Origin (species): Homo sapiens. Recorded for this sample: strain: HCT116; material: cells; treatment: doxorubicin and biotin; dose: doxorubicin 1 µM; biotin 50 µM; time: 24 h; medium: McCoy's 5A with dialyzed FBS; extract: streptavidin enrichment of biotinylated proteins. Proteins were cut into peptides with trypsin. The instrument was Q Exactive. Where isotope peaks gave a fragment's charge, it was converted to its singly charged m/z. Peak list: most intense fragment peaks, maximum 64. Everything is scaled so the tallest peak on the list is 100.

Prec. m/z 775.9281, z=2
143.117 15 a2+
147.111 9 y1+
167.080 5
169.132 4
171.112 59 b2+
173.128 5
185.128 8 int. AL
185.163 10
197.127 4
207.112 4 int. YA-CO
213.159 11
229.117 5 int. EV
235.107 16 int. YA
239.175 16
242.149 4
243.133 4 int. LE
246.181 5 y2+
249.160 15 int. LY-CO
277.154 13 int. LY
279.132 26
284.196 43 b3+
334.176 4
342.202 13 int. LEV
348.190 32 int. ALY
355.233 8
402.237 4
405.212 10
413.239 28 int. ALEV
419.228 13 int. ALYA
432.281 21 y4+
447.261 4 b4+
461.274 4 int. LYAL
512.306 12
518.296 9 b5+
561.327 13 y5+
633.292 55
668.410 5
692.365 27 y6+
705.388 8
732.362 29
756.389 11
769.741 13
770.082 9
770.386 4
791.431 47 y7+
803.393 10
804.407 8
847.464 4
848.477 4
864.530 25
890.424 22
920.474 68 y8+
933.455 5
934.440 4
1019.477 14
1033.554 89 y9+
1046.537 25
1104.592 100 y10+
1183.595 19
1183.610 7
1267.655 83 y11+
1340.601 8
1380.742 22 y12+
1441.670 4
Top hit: VALYALEVMESVVK - 0.99
PTMs: none; Molecular formula: C71H119N15O21S; Calculated mass: 1549.8426 Da; Error: -0.6 ppm; Protein match: Hepatocyte growth factor-regulated tyrosine kinase substrate (HGS, O14964); Organism: Homo sapiens; Observed mass: 1549.842 Da